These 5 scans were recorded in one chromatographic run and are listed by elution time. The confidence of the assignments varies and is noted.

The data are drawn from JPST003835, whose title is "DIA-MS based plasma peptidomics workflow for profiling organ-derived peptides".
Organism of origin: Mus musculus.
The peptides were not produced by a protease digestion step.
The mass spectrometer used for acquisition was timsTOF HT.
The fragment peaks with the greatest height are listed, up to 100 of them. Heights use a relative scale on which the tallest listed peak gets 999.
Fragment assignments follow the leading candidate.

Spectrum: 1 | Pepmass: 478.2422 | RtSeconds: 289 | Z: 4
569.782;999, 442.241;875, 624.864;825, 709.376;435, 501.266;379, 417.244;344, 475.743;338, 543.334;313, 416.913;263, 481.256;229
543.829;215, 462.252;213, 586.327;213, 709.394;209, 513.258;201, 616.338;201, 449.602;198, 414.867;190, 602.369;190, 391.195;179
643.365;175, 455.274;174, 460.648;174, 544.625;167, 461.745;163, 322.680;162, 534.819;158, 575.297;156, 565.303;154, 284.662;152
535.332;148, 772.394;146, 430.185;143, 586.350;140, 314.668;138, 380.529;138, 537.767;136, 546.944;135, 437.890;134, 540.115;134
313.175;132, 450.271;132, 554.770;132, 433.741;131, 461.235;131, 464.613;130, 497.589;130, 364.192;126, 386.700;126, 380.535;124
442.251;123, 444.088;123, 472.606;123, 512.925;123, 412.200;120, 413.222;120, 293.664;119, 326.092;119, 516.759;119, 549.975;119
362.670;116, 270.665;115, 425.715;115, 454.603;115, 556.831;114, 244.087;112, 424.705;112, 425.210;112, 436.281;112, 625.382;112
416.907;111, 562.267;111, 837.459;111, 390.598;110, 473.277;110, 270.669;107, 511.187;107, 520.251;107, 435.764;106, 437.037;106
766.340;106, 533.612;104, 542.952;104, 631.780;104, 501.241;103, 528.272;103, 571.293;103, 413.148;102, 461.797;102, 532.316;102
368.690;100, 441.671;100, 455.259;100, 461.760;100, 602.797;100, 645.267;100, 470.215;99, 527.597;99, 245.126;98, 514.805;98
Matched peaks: none made
Peptide candidates: not identified

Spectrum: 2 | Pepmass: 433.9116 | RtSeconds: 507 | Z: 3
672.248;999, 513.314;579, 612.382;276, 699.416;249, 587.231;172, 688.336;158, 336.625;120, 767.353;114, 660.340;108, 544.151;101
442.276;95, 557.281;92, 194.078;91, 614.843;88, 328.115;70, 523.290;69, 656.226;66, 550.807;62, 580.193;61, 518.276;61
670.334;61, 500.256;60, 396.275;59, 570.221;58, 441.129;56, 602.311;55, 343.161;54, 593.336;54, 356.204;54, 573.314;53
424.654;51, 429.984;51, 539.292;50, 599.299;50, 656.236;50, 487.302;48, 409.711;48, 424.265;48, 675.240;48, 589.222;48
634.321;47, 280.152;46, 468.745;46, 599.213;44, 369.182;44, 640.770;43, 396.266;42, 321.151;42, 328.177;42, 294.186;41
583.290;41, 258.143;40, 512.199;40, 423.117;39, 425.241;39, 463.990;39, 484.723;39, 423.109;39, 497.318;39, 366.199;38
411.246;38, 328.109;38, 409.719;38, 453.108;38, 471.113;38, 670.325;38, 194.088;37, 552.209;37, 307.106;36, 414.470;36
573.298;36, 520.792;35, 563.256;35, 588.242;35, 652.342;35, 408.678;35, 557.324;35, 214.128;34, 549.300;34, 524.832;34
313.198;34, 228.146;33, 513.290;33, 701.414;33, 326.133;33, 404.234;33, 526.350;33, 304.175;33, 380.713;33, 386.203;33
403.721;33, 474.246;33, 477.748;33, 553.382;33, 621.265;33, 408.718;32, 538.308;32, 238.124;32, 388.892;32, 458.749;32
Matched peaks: 513.314 = y5 | 612.382 = y6 +V | 699.416 = y7 +S | 550.807 = y11++ | 614.843 = y12++ +Q | 356.204 = b3 +AQR | 500.256 = b5 +SG | 688.336 = b7 +TS | 549.300 = b11++ | 583.290 = b6-H2O | 670.325 = b7-H2O | 660.340 = a7 | 313.198 = internal VGR | 424.265 = internal GRPL
Peptide candidates: {"AQRSGTSVGRPLA": "high"}

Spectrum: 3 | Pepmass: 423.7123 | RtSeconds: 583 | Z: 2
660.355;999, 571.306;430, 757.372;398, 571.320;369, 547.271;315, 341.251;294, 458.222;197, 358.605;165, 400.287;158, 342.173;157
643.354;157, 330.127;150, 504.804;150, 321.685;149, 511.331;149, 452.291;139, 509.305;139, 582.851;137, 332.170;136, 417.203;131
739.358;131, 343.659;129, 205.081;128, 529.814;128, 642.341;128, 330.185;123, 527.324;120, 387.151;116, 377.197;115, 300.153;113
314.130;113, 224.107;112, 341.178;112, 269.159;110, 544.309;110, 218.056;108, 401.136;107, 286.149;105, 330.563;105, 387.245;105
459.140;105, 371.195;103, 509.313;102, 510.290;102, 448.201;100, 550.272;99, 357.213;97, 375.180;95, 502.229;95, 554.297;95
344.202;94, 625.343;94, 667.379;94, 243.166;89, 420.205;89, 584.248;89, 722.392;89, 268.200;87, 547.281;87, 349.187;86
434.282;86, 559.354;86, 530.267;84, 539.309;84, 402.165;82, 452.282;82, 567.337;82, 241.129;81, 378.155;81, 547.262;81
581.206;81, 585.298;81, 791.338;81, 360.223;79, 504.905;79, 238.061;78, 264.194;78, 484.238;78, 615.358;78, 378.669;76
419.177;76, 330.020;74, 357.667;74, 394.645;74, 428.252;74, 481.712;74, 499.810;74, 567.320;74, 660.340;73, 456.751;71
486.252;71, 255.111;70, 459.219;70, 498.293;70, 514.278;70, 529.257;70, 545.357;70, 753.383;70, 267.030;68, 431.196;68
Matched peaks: 205.081 = y2 +DA | 419.177 = y4 +VD | 547.271 = y5 +K | 660.355 = y6 +I | 300.153 = b3 +GEI | 428.252 = b4 +K | 527.324 = b5 +V | 642.341 = b6 +D | 757.372 = b7 +D | 529.257 = y5-H2O | 509.305 = b5-H2O | 510.290 = b5-NH3 | 739.358 = b7-H2O | 330.127 = internal VDD | 458.222 = internal KVDD
Peptide candidates: {"GEIKVDDA": "fairly high"}

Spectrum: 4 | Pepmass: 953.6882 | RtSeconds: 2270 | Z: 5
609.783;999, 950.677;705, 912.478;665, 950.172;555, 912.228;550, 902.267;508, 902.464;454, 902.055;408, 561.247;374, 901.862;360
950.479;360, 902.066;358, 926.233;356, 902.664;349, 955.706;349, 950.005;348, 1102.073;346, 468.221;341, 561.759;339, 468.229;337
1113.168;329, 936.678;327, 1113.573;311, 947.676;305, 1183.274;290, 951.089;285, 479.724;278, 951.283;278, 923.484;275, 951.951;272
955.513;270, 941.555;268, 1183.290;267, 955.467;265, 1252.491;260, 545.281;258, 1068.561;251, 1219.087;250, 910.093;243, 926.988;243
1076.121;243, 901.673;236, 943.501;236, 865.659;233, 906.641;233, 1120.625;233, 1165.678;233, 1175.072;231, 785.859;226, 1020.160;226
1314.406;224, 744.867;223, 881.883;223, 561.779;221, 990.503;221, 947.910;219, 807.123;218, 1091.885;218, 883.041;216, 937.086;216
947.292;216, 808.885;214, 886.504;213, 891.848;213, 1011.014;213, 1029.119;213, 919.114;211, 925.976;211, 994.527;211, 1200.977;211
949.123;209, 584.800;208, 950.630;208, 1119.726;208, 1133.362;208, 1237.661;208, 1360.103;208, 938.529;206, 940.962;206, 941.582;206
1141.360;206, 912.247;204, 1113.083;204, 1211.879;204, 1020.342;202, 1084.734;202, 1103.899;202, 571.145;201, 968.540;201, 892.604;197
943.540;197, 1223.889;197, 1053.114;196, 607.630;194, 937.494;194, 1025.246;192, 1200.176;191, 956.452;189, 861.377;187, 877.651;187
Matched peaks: none made
Peptide candidates: no reliable match

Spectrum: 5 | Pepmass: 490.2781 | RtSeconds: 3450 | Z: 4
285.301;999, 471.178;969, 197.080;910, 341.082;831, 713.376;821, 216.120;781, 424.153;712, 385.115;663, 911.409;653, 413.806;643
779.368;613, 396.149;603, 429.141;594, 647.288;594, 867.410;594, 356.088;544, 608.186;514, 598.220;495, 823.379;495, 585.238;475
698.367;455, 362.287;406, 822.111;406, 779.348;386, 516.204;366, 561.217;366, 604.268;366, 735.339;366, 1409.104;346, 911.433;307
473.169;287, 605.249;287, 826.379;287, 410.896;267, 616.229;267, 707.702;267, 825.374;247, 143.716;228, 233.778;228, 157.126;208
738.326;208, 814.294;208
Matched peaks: none made
Peptide candidates: no peptide assigned